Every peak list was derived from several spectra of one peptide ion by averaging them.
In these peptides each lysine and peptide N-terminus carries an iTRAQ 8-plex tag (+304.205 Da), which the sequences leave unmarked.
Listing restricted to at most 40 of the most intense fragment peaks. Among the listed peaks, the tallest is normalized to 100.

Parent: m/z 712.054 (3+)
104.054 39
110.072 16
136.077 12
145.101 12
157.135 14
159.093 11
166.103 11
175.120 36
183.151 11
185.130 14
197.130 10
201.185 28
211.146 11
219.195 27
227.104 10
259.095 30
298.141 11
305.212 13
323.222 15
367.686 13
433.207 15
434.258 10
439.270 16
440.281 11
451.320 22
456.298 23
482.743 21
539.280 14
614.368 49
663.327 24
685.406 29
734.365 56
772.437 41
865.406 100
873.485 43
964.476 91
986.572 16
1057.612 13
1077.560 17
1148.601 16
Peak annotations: 175.120 [y1+ +R], 456.298 [y4+ +PLA], 614.368 [y6+ +GT], 685.406 [y7+ +A], 772.437 [y8+ +S], 873.485 [y9+ +T], 986.572 [y10+ +L], 1057.612 [y11+ +A], 434.258 [b1+ +E], 663.327 [b3+ +ND], 734.365 [b4+ +A], 865.406 [b5+ +M], 964.476 [b6+ +V], 1077.560 [b7+ +I], 1148.601 [b8+ +A], 439.270 [y4-NH3+], 157.135 [internal IA-CO], 183.151 [internal PL-CO], 185.130 [internal IA], 211.146 [internal PL], 104.054 [immonium M], 305.212 [tag ion]
Peptide call: ENDAMVIALTSAGTPLAR (secure)
Modifications: only the fixed ones; Share of listed intensity explained: 70%; From protein: HTH-type transcriptional regulator HexR (hexR, P46118)

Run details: Derived from Escherichia coli. The data were collected using HCD fragmentation.